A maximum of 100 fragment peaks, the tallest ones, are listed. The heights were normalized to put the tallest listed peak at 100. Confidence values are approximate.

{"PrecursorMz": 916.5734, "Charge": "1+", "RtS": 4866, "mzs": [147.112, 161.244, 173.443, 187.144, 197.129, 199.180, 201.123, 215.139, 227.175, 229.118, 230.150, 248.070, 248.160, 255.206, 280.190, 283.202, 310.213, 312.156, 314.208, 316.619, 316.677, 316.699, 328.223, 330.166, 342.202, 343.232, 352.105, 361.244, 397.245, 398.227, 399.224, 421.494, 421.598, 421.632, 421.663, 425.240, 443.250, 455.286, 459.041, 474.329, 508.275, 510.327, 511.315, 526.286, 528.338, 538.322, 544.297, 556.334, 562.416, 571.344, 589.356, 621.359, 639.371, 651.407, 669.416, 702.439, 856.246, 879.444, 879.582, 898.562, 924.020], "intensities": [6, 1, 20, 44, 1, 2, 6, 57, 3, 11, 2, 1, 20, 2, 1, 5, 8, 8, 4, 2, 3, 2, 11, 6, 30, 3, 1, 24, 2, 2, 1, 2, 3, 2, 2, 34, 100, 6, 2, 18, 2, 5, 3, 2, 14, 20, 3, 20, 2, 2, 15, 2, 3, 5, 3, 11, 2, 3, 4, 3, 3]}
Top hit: TIIDILTK (confidence 0.99)
Mods: none | Elemental formula: C42H77N9O13 | Calculated mass: 915.5641 Da | Precursor mass error: +2.2 ppm | Backbone bonds with an ion: 6 of 7 | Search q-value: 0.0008 | Order not fixed by the main ion series: T1-I2
Identified fragments: 147.112 is y1+, 248.160 is y2+, 361.244 is y3+, 474.329 is y4+, 589.356 is y5+, 702.439 is y6+, 215.139 is b2+, 328.223 is b3+, 443.250 is b4+, 556.334 is b5+, 669.416 is b6+, 230.150 is y2-H2O+, 343.232 is y3-H2O+, 571.344 is y5-H2O+, 425.240 is b4-H2O+, 538.322 is b5-H2O+, 651.407 is b6-H2O+, 187.144 is a2+, 528.338 is a5+, 898.562 is precursor-H2O+, 199.180 is int II-CO, 201.123 is int ID-CO, 227.175 is int II, 229.118 is int ID, 342.202 is int IID, 455.286 is int IIDI

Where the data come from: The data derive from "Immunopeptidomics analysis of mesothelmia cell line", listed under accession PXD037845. Species sampled: Homo sapiens. The peptides were measured without protease digestion. Run on Orbitrap Fusion.